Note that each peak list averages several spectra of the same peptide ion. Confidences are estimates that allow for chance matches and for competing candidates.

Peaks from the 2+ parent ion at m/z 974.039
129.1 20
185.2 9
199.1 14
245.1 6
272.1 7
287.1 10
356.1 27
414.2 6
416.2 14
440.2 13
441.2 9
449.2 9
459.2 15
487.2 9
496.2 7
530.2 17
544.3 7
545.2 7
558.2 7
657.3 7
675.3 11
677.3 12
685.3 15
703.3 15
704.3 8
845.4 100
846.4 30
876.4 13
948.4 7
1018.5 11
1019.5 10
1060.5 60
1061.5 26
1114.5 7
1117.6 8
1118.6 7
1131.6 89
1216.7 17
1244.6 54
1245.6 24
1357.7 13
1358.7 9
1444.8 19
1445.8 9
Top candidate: LELFSLIASQPAFNQLR
Match confidence: 99%
Chemical formula: C90H143N23O25
Calculated mass: 1946.0625 Da
Backbone bonds with an ion: 11 of 16
Residues the ladder does not order: L1-L3, P11-A12, Q15-R17
Peak assignments: 356.1 (b3) | 416.2 (y3) | 487.2 (y8++) | 530.2 (y4) | 675.3 (a6) | 677.3 (y5) | 685.3 (b6-H2O) | 703.3 (b6) | 704.3 (b6 M+1) | 845.4 (y7) | 846.4 (y7 M+1) | 1060.5 (y9) | 1061.5 (y9 M+1) | 1114.5 (y10-NH3) | 1131.6 (y10) | 1244.6 (y11) | 1245.6 (y11 M+1) | 1357.7 (y12) | 1358.7 (y12 M+1) | 1444.8 (y13) | 1445.8 (y13 M+1)

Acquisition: Derived from Zea mays. Frag. method: HCD. The fragment scans are low resolution (about ±0.5 m/z).